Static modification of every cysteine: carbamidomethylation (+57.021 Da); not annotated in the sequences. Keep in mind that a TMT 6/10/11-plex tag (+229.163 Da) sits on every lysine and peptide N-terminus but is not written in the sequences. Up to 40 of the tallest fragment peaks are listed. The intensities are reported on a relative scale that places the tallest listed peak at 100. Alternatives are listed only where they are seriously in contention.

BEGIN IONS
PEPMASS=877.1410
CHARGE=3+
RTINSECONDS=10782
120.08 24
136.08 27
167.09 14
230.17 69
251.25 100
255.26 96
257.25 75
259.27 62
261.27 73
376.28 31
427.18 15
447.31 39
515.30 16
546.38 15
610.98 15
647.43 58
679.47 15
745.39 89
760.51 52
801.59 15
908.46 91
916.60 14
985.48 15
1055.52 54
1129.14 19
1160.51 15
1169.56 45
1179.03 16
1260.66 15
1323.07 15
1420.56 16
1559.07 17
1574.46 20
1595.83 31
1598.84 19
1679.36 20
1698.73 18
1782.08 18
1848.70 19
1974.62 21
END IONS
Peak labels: 376.28 = y1; 447.31 = y2; 546.38 = y3; 647.43 = y4; 760.51 = y5; 916.60 = y7; 515.30 = b3; 745.39 = b5; 908.46 = b6; 1055.52 = b7; 1169.56 = b8; 120.08 = imm. F; 136.08 = imm. Y; 230.17 = intact tag
Proposed peptide: AVDTEYFNIDTNTGVITVAK
ID confidence: almost certain, 99%
Chemical formula: C112[13C]8H191N25[15N]2O38 | Calculated mass: 2628.4052 Da | Explained intensity: 45% | Bonds covered: 11 of 19 | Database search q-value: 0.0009 | Species: Mytilus galloprovincialis | Observed mass: 2628.401 Da

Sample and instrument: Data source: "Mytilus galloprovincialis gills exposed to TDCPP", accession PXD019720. The sample material stems from Mytilus galloprovincialis. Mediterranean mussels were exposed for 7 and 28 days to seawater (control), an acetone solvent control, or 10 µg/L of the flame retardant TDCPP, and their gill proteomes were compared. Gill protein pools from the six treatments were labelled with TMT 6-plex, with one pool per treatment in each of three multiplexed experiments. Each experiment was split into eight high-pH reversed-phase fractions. Sample conditions: run type: fraction series; material: gills; mixed conditions: control, solvent control (acetone) and TDCPP 10 µg/L at 7 and 28 days; extract: high pH reversed-phase peptide fraction; fraction: fraction 5. The digestion used trypsin. MS used: LTQ Orbitrap Elite.